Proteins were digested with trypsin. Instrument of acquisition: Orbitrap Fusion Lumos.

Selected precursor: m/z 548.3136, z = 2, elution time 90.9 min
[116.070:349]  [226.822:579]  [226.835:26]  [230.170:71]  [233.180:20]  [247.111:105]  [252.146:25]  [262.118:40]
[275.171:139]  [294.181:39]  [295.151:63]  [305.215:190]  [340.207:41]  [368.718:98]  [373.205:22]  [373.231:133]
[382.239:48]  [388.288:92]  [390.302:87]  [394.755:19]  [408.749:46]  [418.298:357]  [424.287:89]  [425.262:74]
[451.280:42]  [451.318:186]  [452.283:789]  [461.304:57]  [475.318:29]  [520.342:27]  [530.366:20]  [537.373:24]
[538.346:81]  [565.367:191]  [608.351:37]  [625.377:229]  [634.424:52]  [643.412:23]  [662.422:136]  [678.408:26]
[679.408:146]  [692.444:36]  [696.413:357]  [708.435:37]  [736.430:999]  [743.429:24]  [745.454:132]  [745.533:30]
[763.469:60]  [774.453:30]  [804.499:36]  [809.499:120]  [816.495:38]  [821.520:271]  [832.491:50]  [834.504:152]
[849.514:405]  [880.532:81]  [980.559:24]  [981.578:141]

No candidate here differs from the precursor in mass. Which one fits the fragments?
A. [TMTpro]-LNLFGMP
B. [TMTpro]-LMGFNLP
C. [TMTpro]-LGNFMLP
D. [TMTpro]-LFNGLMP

Option D. Compare the matched b and y ions: 5 for A, 3 for B, 5 for C and 8 for D.

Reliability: confident, 99%
Matched peaks:
ion	m/z
y_1	116.070
y_2	247.111
b_1	418.298
b_2	565.367
b_3	679.408
b_4	736.430
b_5	849.514
b_6	980.559
b_5-NH3	832.491
a_1	390.302
a_2	537.373
a_4	708.435
a_5	821.520
whole tag	305.215
Likely also present: [TMTpro]-FPITAIASILHR/3 at m/z 548.34, with y_3 425.262, y_4 538.346, y_5 625.377, b_3 662.422, y_6 696.413, b_4 763.469, y_7 809.499, b_5 834.504, y_8 880.532, y_9 981.578